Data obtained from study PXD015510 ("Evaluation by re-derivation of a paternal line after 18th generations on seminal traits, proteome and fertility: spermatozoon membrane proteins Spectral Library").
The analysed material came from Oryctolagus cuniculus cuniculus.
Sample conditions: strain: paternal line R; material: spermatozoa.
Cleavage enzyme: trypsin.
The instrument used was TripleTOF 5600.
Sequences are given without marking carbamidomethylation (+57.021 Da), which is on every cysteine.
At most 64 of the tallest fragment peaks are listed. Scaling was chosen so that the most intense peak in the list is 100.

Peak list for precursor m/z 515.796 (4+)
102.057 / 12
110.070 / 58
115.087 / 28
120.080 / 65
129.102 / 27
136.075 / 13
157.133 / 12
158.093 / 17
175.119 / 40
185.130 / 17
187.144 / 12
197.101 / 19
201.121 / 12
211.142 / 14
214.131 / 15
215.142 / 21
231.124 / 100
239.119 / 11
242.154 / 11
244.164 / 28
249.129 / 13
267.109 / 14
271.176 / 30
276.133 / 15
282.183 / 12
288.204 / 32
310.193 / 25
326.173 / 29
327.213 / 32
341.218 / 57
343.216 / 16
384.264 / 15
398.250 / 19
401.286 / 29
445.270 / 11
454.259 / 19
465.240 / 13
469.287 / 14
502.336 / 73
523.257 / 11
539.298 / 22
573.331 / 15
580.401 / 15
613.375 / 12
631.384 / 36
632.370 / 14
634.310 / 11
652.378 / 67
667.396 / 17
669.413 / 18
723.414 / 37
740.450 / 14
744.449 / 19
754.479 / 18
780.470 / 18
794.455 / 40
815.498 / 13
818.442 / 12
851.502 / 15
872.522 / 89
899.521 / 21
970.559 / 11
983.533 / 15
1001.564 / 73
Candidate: RAALGPLDKHEGALETLLR
Certainty: very strong, 99%
Modifications: none | Chemical formula: C90H154N28O27 | Backbone bonds with an ion: 10 of 18 | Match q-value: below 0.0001 | Protein's organism: Oryctolagus cuniculus | Order not shown by the fragments: R1-G5, P6-D8, K9-H10, A13-L14
Peak annotations:
* 110.07 = imm(H)
* 158.09 = y1-NH3
* 175.12 = y1
* 271.18 = y2-NH3
* 288.20 = y2
* 326.17 = PLD internal
* 384.26 = y3-NH3
* 401.29 = y3
* 469.29 = b5
* 502.34 = y4
* 613.38 = y5-H2O
* 631.38 = y5
* 794.46 = b8
* 815.50 = y7
* 872.52 = y8
* 1001.56 = y9